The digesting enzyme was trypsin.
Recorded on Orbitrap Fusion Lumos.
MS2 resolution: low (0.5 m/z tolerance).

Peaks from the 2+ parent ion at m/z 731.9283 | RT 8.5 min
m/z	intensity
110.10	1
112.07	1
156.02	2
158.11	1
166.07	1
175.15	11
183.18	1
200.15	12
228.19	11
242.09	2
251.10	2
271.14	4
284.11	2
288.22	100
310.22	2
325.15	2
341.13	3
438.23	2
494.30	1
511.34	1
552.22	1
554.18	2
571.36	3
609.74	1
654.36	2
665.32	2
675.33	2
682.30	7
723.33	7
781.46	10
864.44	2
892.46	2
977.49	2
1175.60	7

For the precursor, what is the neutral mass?
Mass (neutral) 1461.842 Da, computed as (m/z − 1.00728) × 2.

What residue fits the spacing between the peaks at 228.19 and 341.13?
That is a gap of 112.94, so it matches leucine or isoleucine (L/I) (residue mass 113.08).

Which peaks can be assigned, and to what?
175.15 y1, 200.15 a2, 228.19 b2, 271.14 y2-17, 288.22 y2, 341.13 b3, 571.36 y5, 675.33 y12(2+), 682.30 b6, 781.46 y7, 892.46 b8, 1175.60 b11

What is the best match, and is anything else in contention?
NIIQGRPLPADLR
Estimated confidence: very strong

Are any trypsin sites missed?
No.